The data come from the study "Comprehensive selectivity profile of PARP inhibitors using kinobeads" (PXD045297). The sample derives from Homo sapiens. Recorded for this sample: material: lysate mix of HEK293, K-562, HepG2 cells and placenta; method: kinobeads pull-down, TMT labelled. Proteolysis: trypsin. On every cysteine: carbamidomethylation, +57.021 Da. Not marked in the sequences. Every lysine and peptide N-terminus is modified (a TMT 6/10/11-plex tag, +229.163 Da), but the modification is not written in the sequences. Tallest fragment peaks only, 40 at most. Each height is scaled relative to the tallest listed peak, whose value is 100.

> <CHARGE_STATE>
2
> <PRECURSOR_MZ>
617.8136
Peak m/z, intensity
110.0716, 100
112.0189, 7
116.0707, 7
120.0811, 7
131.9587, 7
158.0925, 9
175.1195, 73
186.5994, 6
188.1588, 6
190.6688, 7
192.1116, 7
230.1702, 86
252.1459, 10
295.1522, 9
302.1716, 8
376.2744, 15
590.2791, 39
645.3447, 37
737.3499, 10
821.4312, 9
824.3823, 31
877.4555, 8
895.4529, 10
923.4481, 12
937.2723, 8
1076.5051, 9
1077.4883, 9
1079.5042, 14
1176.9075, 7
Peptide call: MNDFSVHR
Match confidence: confident, 99%
Next best: none
Molecular formula: C50[13C]4H84N15[15N]O15S; Monoisotopic mass: 1233.6127 Da; Bond coverage: 5 of 7; Protein: Beta-adrenergic receptor kinase 1 (GRK2, P25098); Organism: Homo sapiens; Measured neutral mass: 1233.613 Da; Cleavage: one end was not made by the enzyme; Residues the ladder does not order: M1-D3
Fragment ions: 110.07 (Imm-H); 120.08 (Imm-F); 158.09 (y1-NH3+); 175.12 (y1+); 230.17 (tag ion); 295.15 (y2-NH3+); 590.28 (b3+); 645.34 (y5+); 737.35 (b4+); 824.38 (b5+); 895.45 (a6+); 923.45 (b6+)